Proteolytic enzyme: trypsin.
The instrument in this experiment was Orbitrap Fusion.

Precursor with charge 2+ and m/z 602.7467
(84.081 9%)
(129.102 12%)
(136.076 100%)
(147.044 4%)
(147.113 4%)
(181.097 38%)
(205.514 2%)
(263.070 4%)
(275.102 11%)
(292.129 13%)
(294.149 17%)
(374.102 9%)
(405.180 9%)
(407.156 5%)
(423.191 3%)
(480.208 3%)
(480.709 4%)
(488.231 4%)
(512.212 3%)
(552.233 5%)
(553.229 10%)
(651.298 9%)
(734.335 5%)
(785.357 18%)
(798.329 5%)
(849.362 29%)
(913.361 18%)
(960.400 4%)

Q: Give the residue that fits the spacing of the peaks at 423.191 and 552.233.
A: It works out to 129.042, which fits glutamate (E) (residue mass 129.043).

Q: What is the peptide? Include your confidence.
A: YQDM[+15.9949]VEEM[+15.9949]K
Probability correct: 99%

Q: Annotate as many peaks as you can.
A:
147.113,y1
294.149,y2
423.191,y3
552.233,y4
651.298,y5
798.329,y6
913.361,y7
292.129,b2
407.156,b3
129.102,y1-H2O
405.180,y3-H2O
488.231,y4-CH4SO
734.335,y6-CH4SO
849.362,y7-CH4SO
512.212,y8-H2O²⁺
275.102,b2-NH3
263.070,int. DM[+15.9949]
84.081,immonium K-NH3
136.076,immonium Y

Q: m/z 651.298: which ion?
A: The identity of the m/z 651.298 peak is y5: the last 5 residues (VEEMK), charge 1+.